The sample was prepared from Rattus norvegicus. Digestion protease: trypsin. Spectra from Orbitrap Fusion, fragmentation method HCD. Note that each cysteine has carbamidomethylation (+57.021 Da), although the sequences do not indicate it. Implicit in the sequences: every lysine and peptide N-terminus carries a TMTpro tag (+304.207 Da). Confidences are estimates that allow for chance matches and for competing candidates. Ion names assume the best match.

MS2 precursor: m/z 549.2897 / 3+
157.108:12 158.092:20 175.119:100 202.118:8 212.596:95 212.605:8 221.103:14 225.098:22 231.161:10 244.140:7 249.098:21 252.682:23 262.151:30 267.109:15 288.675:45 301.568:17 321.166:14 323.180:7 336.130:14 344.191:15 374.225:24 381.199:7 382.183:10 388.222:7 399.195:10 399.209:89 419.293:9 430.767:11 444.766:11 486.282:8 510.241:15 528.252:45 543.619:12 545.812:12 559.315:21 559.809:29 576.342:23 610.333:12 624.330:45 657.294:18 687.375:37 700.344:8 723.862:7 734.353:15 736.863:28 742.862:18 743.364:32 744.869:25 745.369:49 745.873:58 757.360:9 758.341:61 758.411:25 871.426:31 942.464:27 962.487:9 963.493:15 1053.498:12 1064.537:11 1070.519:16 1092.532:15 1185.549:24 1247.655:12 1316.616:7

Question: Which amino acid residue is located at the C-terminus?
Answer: R (arginine).

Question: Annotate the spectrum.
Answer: 157.108 = y(1)-H2O | 158.092 = y(1)-NH3 | 175.119 = y(1) | 225.098 = internal HS | 231.161 = b(1)^2+ | 244.140 = y(2)-H2O | 249.098 = internal EH-H2O | 262.151 = y(2) | 267.109 = internal EH | 288.675 = b(2)^2+ | 344.191 = b(3)-NH3^2+ | 381.199 = y(3)-H2O | 382.183 = y(3)-NH3 | 388.222 = b(4)^2+ | 399.209 = y(3) | 444.766 = b(5)^2+ | 486.282 = b(6)-H2O^2+ | 510.241 = y(4)-H2O | 528.252 = y(4) | 543.619 = p-NH3^3+ | 559.315 = b(2)-NH3 | 559.809 = b(7)^2+ | 576.342 = b(2) | 624.330 = b(8)^2+ | 657.294 = y(5) | 687.375 = b(3)-NH3 | 758.341 = y(6) | 758.411 = b(4)-NH3 | 871.426 = y(7) | 942.464 = y(8) | 1053.498 = y(9)-NH3 | 1070.519 = y(9) | 1185.549 = y(10) | 1247.655 = b(8)

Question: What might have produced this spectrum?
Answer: RDQALTEEHSR, 0.99